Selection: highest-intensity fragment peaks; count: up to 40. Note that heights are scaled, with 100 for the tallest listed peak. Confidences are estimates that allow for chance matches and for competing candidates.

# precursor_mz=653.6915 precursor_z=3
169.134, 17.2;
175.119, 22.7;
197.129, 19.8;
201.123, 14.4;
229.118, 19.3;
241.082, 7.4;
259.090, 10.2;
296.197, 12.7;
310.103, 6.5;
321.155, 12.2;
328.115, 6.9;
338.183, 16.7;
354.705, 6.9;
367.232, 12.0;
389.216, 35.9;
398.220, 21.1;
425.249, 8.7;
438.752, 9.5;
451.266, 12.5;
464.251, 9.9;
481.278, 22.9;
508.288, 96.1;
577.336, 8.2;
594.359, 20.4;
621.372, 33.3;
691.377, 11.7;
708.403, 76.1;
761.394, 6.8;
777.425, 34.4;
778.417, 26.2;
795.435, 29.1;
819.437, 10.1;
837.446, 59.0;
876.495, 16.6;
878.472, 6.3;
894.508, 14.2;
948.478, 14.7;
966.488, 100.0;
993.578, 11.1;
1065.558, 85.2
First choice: PVVANLNSVVEESLGLYR
Assignment confidence: 99%
Molecular formula: C87H143N23O28; Calculated monoisotopic mass: 1958.0473 Da; Precursor mass error: +2.7 ppm; Explained intensity: 89%; Observed mass: 1958.053 Da
Peak identities:
169.134: a2
175.119: y1
197.129: b2
201.123: int(SL)
229.118: int(VE)
241.082: int(EE-H2O)
259.090: int(EE)
296.197: b3
321.155: y2-NH3
338.183: y2
354.705: y6++
367.232: b4
451.266: y3
464.251: b5-NH3
481.278: b5
508.288: y4
577.336: b6-NH3
594.359: b6
621.372: y5
691.377: b7-NH3
708.403: b7
777.425: b8-H2O
778.417: b8-NH3
795.435: b8
819.437: y7-H2O
837.446: y7
876.495: b9-H2O
894.508: b9
948.478: y8-H2O
966.488: y8
993.578: b10
1065.558: y9

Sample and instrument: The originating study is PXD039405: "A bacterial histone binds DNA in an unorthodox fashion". Protein cleavage by trypsin. Frag. method: HCD.